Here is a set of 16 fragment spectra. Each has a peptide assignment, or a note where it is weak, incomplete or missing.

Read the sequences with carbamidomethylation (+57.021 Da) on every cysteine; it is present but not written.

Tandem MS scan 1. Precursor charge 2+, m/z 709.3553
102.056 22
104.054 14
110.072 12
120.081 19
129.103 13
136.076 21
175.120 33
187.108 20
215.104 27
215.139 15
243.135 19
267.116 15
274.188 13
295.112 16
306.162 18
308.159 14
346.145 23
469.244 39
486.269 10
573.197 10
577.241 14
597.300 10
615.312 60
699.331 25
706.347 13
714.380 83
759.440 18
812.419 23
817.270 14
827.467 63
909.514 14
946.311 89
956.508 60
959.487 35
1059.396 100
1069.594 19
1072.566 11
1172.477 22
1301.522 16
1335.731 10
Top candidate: DVMLFISYSGSAK
Probability correct: 90%
Peaks accounted for: y7 (699.33) | y8 +I (812.42) | y9 +F (959.49) | y10 +L (1072.57) | b2 +DV (215.10) | b3 +M (346.15) | y1-H2O (129.10) | a2 (187.11) | M immonium (104.05) | F immonium (120.08) | Y immonium (136.08)

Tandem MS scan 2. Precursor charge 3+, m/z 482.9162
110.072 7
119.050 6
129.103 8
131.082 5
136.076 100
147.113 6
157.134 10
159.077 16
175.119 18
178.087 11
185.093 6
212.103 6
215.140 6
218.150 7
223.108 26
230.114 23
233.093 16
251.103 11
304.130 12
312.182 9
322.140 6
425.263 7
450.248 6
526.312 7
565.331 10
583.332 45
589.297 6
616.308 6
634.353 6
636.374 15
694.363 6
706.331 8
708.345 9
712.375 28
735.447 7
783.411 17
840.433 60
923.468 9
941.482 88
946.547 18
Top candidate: YSAAITGAEGTIHR
Probability correct: 99%
Peaks accounted for: y1 +R (175.12) | y2 +H (312.18) | y3 +I (425.26) | y4 +T (526.31) | y5 +G (583.33) | y6 +E (712.38) | y7 +A (783.41) | y8 +G (840.43) | y9 +T (941.48) | b2 +YS (251.10) | b3 +A (322.14) | y6-H2O (694.36) | y9-H2O (923.47) | b2-H2O (233.09) | b3-H2O (304.13) | b6-H2O (589.30) | a2 (223.11) | internal SA-CO (131.08) | internal SA (159.08) | internal SAA-H2O (212.10) | internal IT (215.14) | internal SAA (230.11) | H immonium (110.07) | Y immonium (136.08)

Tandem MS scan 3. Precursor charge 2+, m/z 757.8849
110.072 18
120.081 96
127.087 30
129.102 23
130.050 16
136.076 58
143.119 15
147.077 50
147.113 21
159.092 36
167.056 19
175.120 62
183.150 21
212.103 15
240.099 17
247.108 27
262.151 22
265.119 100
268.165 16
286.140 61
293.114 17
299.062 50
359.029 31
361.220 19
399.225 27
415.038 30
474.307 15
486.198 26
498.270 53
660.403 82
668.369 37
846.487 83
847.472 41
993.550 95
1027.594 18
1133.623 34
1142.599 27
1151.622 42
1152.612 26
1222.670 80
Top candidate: EYAGTFWSVLVSR
Probability correct: 99%
Peaks accounted for: y1 +R (175.12) | y2 +S (262.15) | y3 +V (361.22) | y4 +L (474.31) | y6 +SV (660.40) | y7 +W (846.49) | y8 +F (993.55) | y10 +GT (1151.62) | y11 +A (1222.67) | b2 +EY (293.11) | y10-H2O (1133.62) | a2 (265.12) | F immonium (120.08) | Y immonium (136.08) | W immonium (159.09)

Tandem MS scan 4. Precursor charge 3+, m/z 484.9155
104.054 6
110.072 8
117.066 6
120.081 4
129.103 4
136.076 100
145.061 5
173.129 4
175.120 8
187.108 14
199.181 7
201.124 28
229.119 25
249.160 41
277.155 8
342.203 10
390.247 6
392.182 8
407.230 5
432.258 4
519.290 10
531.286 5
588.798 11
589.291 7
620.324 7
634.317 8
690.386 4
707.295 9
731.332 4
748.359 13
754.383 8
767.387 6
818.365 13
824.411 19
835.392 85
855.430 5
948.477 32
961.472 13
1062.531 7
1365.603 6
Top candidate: YLDLISNDESRK
Probability correct: 99%
Peaks accounted for: y3 +SRK (390.25) | y4 +E (519.29) | y5 +D (634.32) | y6 +N (748.36) | y7 +S (835.39) | y8 +I (948.48) | y9++ +L (531.29) | y10++ +D (588.80) | b2 +YL (277.16) | b3 +D (392.18) | y1-H2O (129.10) | y6-NH3 (731.33) | y7-NH3 (818.37) | a2 (249.16) | internal IS-CO (173.13) | internal IS (201.12) | internal LD (229.12) | internal LDL (342.20) | Y immonium (136.08)

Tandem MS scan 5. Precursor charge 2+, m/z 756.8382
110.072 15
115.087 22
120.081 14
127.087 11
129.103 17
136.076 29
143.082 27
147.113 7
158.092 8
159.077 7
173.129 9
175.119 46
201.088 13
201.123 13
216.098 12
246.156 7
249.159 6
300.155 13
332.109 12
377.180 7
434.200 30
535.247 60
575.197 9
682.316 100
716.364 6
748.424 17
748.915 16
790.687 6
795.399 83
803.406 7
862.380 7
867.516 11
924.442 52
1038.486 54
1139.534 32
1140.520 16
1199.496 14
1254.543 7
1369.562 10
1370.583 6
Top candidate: AADDTNELFTGSDR as its M+1 isotope
Probability correct: 90%
Peaks accounted for: y1 +R (175.12) | y3 +SD (377.18) | y4 +G (434.20) | y5 +T (535.25) | y6 +F (682.32) | y7 +L (795.40) | y8 +E (924.44) | y9 +N (1038.49) | y10 +T (1139.53) | b2 +AA (143.08) | y1-NH3 (158.09) | a2 (115.09) | internal TG (159.08) | internal TN (216.10) | internal DDT (332.11) | F immonium (120.08)

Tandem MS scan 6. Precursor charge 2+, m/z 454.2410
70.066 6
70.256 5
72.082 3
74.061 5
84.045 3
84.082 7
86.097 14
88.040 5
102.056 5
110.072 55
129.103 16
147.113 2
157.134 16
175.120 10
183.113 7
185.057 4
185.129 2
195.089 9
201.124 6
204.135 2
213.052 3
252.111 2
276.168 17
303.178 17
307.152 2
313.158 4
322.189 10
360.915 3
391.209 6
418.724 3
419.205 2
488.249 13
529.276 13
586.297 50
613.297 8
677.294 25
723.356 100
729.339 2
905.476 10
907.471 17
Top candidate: AIHGPEQR
Probability correct: 99%
Peaks accounted for: y1 +R (175.12) | y2 +Q (303.18) | y4 +PE (529.28) | y5 +G (586.30) | y6 +H (723.36) | y7++ +I (418.72) | b2 +AI (185.13) | b3 +H (322.19) | a2 (157.13) | internal HG (195.09) | P immonium (70.07) | E-H2O immonium (84.05) | L/I immonium (86.10) | E immonium (102.06) | H immonium (110.07)

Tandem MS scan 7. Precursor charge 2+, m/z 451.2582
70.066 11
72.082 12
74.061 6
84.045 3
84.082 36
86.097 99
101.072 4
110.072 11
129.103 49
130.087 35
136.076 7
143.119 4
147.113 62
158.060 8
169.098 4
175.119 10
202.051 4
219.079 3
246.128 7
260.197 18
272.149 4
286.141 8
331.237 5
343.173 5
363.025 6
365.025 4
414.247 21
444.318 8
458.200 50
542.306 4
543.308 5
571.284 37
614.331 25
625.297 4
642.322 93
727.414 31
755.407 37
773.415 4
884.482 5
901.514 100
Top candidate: RADDIALK
Probability correct: 99%
Peaks accounted for: y1 +K (147.11) | y2 +L (260.20) | y3 +A (331.24) | y4 +I (444.32) | b3 +RAD (343.17) | b4 +D (458.20) | b5 +I (571.28) | b6 +A (642.32) | b7 +L (755.41) | y1-H2O (129.10) | y1-NH3 (130.09) | b6-NH3 (625.30) | a7 (727.41) | precursor (901.51) | K-NH3 immonium (84.08) | L/I immonium (86.10)

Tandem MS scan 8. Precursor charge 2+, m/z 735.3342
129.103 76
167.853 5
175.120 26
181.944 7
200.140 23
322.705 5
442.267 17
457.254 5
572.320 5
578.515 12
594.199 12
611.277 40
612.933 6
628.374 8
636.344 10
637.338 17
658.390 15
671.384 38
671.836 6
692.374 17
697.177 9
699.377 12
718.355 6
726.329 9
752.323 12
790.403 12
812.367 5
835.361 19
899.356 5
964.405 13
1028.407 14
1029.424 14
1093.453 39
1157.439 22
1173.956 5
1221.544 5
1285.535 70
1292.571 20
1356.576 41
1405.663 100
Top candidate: IAKEEM(ox)ETEM(ox)AR
Probability correct: 99%
Peaks accounted for: y1 +R (175.12) | y6 (752.32) | y7 +M(ox) (899.36) | y8 +E (1028.41) | y9 +E (1157.44) | y10 +K (1285.54) | y11 +A (1356.58) | b4 (442.27) | b6 +EM(ox) (718.36) | y7-CH4SO (835.36) | y8-CH4SO (964.41) | y10-CH4SO (1221.54) | y11-CH4SO (1292.57) | precursor-H2O++ (726.33)

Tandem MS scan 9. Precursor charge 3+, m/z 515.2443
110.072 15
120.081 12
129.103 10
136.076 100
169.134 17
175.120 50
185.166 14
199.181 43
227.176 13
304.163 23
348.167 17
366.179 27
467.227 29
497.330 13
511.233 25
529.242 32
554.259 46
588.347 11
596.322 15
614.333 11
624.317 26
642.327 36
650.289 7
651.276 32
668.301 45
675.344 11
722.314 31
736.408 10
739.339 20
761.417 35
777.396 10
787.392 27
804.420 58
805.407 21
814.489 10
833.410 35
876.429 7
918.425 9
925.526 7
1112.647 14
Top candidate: EVHYLYANSYER
Probability correct: 99%
Peaks accounted for: y1 +R (175.12) | y2 +E (304.16) | y3 +Y (467.23) | y4 +S (554.26) | y5 +N (668.30) | y6 +A (739.34) | b3 +EVH (366.18) | b4 +Y (529.24) | b5 +L (642.33) | b7 +YA (876.43) | y5-H2O (650.29) | y5-NH3 (651.28) | y6-NH3 (722.31) | b3-H2O (348.17) | b4-H2O (511.23) | b5-H2O (624.32) | a5 (614.33) | H immonium (110.07) | Y immonium (136.08)

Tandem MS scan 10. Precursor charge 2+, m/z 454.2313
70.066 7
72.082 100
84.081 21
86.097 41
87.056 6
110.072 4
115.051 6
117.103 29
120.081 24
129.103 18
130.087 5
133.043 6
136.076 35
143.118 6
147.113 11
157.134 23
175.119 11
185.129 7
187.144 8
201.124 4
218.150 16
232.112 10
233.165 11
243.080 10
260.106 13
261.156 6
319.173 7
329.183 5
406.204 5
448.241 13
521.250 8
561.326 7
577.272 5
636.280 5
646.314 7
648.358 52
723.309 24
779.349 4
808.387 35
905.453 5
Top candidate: VCSLTEAK
Probability correct: 99%
Peaks accounted for: y1 +K (147.11) | y2 +A (218.15) | y4 +TE (448.24) | y5 +L (561.33) | y6 +S (648.36) | y7 +C (808.39) | b2 +VC (260.11) | y1-H2O (129.10) | y1-NH3 (130.09) | y2-NH3 (201.12) | y3-H2O (329.18) | a2 (232.11) | V immonium (72.08) | K-NH3 immonium (84.08) | L/I immonium (86.10) | C(cam) immonium (133.04)

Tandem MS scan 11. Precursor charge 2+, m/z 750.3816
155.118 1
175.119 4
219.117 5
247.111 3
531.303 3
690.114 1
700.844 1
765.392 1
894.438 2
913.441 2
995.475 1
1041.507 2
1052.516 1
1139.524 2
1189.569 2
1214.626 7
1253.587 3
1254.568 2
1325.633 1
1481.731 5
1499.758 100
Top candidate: VGEGVQANVDEARR
Probability correct: 90%
Peaks accounted for: y1 +R (175.12) | y4 +EAR (531.30) | y11 (1214.63) | y13++ +GE (700.84) | b13 (1325.63) | y8-NH3 (913.44) | y9-NH3 (1041.51) | precursor (1499.76)

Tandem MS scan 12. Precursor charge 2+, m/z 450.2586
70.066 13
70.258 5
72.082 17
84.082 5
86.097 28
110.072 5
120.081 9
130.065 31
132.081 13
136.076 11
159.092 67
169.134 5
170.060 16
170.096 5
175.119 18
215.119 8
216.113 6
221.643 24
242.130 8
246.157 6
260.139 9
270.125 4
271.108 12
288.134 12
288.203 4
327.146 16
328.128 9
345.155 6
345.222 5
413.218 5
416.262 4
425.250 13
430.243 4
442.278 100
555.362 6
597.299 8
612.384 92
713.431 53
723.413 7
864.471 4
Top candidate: WTGIPVAR
Probability correct: 99%
Peaks accounted for: y1 +R (175.12) | y2 +A (246.16) | y3 +V (345.22) | y4 +P (442.28) | y4++ (221.64) | y5 +I (555.36) | y6 +G (612.38) | y7 +T (713.43) | b2 +WT (288.13) | b3 +G (345.16) | y4-NH3 (425.25) | b2-H2O (270.13) | b3-H2O (327.15) | a2 (260.14) | P immonium (70.07) | V immonium (72.08) | L/I immonium (86.10) | W immonium (159.09)

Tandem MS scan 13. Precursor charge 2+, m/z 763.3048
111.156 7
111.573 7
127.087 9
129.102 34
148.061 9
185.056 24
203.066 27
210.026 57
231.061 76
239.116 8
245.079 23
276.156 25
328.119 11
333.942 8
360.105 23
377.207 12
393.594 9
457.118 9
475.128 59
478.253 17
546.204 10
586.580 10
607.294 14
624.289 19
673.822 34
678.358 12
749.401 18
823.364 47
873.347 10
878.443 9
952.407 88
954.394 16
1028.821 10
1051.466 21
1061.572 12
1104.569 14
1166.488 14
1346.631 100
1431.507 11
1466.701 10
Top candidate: DDEDVESEETTKE
Probability correct: 99%
Peaks accounted for: y1 +E (148.06) | y2 +K (276.16) | y3 +T (377.21) | y4 +T (478.25) | y5 +E (607.29) | y7 +SE (823.36) | y8 +E (952.41) | y9 +V (1051.47) | y10 +D (1166.49) | b2 +DD (231.06) | b3 +E (360.11) | b4 +D (475.13) | b4-H2O (457.12) | a2 (203.07) | internal DE (245.08)

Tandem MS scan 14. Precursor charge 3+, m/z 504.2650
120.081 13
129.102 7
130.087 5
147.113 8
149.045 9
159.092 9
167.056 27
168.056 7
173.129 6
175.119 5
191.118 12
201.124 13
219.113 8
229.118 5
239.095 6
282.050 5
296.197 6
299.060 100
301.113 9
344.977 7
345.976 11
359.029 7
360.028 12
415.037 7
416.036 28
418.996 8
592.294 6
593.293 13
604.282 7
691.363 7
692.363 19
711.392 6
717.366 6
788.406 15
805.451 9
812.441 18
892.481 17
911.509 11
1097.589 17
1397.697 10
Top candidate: IDGQWVTHQWLK
Probability correct: 99%
Peaks accounted for: y1 +K (147.11) | y5 (711.39) | y6 +T (812.44) | y7 +V (911.51) | y8 +W (1097.59) | y11 +DGQ (1397.70) | b2 +ID (229.12) | y1-H2O (129.10) | y1-NH3 (130.09) | a2 (201.12) | internal DGQ (301.11) | W immonium (159.09)

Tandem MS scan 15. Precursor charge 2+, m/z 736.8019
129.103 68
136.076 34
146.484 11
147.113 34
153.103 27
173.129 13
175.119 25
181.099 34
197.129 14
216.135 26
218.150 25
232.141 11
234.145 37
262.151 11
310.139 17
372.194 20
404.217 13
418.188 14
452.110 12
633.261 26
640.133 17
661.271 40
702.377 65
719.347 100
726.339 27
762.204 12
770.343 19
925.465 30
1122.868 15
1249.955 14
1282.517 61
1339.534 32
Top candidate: no reliable match

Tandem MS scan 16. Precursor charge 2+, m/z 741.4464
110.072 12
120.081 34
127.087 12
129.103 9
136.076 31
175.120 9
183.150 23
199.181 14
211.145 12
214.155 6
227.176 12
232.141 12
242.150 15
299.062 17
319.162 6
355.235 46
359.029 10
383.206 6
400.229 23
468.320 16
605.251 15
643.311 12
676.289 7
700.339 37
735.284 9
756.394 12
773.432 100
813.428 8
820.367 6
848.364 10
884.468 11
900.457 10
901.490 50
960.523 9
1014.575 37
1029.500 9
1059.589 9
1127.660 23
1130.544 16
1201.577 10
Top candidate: LLQLLQPYLPQR
Probability correct: 99%
Peaks accounted for: y1 +R (175.12) | y3 +PQ (400.23) | y6 +PYL (773.43) | y7 +Q (901.49) | y8 +L (1014.58) | y9 +L (1127.66) | b2 +LL (227.18) | b3 +Q (355.24) | b4 +L (468.32) | y3-NH3 (383.21) | y7-NH3 (884.47) | a2 (199.18) | internal LP-CO (183.15) | internal LP (211.15) | internal LQ-CO (214.16) | internal LQ (242.15) | Y immonium (136.08)

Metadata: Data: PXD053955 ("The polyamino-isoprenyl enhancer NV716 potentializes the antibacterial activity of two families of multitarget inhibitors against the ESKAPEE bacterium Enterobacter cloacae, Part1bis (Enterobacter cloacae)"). Material from Enterobacter cloacae was analysed. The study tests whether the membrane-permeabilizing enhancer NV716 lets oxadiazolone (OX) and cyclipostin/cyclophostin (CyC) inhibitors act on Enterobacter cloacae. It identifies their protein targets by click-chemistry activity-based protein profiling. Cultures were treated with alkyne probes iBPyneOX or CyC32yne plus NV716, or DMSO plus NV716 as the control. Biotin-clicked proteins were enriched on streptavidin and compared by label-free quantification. Proteins were proteolysed with trypsin. Acquired on Q Exactive Plus. Fragments with a clear isotope pattern were recalculated as singly charged ions.